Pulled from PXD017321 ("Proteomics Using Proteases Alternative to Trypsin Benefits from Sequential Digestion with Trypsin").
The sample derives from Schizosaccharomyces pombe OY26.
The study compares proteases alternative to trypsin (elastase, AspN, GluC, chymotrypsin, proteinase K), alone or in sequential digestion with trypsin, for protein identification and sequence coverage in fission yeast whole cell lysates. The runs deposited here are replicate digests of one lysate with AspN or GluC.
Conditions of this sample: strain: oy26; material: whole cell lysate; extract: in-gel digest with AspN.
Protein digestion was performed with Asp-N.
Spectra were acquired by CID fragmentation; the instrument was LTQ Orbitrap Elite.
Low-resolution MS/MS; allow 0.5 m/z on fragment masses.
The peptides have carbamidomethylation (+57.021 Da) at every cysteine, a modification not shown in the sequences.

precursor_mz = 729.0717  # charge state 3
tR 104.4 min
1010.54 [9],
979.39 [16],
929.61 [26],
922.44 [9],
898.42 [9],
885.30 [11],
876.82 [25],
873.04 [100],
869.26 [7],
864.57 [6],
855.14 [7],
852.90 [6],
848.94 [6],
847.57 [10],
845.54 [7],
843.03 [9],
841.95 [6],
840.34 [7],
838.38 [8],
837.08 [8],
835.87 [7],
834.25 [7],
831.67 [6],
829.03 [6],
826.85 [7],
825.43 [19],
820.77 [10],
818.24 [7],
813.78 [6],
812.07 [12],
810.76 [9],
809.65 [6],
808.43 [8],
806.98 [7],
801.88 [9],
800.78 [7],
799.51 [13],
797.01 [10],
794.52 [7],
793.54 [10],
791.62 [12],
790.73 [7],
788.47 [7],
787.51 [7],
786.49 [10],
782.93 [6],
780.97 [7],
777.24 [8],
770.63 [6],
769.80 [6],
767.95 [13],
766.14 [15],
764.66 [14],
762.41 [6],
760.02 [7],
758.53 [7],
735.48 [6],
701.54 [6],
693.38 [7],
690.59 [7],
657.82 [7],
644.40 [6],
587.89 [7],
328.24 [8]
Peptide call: DIVLPLPGRNVIYPKNETF
Probability: 0.99
Could also be: none close
Modified residues: none
Mass error: -0.5 ppm
Matched intensity: 31%
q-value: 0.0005
From protein: Multisubstrate pseudouridine synthase 7 (pus7, O74343)
Residues: 542-560
Organism: Schizosaccharomyces pombe
Measured neutral mass: 2184.193 Da
Residues whose order the peaks leave open: D1-I2, P5-L6, P7-V11, P14-T18
Peak annotations:
1010.54 [9] b18 2+,
979.39 [16] y17 2+,
929.61 [26] y16 2+,
922.44 [9] unknown,
898.42 [9] y7,
885.30 [11] unknown,
876.82 [25] unknown,
873.04 [100] y15 2+,
869.26 [7] unknown,
864.57 [6] unknown,
855.14 [7] unknown,
852.90 [6] unknown,
848.94 [6] unknown,
847.57 [10] unknown,
845.54 [7] unknown,
843.03 [9] unknown,
841.95 [6] unknown,
840.34 [7] unknown,
838.38 [8] unknown,
837.08 [8] unknown,
835.87 [7] unknown,
834.25 [7] unknown,
831.67 [6] unknown,
829.03 [6] unknown,
826.85 [7] unknown,
825.43 [19] unknown,
820.77 [10] unknown,
818.24 [7] unknown,
813.78 [6] unknown,
812.07 [12] unknown,
810.76 [9] unknown,
809.65 [6] unknown,
808.43 [8] unknown,
806.98 [7] unknown,
801.88 [9] unknown,
800.78 [7] unknown,
799.51 [13] unknown,
797.01 [10] unknown,
794.52 [7] unknown,
793.54 [10] unknown,
791.62 [12] unknown,
790.73 [7] unknown,
788.47 [7] unknown,
787.51 [7] unknown,
786.49 [10] unknown,
782.93 [6] unknown,
780.97 [7] unknown,
777.24 [8] unknown,
770.63 [6] unknown,
769.80 [6] unknown,
767.95 [13] y13 2+,
766.14 [15] unknown,
764.66 [14] unknown,
762.41 [6] unknown,
760.02 [7] unknown,
758.53 [7] unknown,
735.48 [6] y6,
701.54 [6] unknown,
693.38 [7] unknown,
690.59 [7] unknown,
657.82 [7] unknown,
644.40 [6] b12 2+,
587.89 [7] b11 2+,
328.24 [8] b3